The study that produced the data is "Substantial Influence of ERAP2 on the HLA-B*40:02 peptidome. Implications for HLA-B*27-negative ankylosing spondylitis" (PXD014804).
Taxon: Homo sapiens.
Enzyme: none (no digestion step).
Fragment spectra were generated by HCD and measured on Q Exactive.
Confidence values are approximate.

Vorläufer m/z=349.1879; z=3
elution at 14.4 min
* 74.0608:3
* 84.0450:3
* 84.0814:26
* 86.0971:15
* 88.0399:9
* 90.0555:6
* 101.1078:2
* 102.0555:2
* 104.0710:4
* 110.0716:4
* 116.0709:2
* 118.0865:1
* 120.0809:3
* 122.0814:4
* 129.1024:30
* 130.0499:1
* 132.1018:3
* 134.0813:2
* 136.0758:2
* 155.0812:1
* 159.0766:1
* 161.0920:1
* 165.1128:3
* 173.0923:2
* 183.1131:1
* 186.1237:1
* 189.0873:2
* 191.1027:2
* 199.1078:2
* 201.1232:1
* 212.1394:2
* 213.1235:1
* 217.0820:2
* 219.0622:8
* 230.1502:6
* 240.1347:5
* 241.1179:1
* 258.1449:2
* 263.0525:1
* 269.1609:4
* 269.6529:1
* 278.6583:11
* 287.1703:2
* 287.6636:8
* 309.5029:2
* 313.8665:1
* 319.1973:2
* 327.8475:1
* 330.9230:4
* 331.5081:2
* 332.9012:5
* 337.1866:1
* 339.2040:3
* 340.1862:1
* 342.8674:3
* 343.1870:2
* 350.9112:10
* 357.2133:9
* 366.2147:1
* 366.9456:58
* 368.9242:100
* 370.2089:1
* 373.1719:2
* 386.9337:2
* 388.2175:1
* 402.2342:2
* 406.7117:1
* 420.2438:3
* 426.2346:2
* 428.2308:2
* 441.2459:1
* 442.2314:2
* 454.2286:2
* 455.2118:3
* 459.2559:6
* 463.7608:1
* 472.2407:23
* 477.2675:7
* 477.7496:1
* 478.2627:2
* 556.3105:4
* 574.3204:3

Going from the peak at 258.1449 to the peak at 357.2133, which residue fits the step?
The two peaks differ by 99.0684; this matches valine (V), residue mass 99.0684.

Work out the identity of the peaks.
74.0608 = imm(T), 84.0450 = imm(E-18), 84.0814 = imm(K-17), 88.0399 = imm(D), 90.0555 = y1, 101.1078 = a1, 102.0555 = imm(E), 173.0923 = y2-18, 191.1027 = y2, 230.1502 = a2, 240.1347 = b2-18, 241.1179 = b2-17, 258.1449 = b2, 269.1609 = int GTK-18, 278.6583 = y6-18(2+), 287.1703 = int GTK, 287.6636 = y6(2+), 319.1973 = y3, 339.2040 = b3-18, 340.1862 = b3-17, 343.1870 = precursor-18(3+), 357.2133 = b3, 388.2175 = int GTKT, 402.2342 = y4-18, 420.2438 = y4, 428.2308 = b8(2+), 454.2286 = b4-18, 455.2118 = b4-17, 459.2559 = y5-18, 472.2407 = b4, 477.2675 = y5, 556.3105 = y6-18, 574.3204 = y6

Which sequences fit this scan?
KEVDPGTKTA - almost certain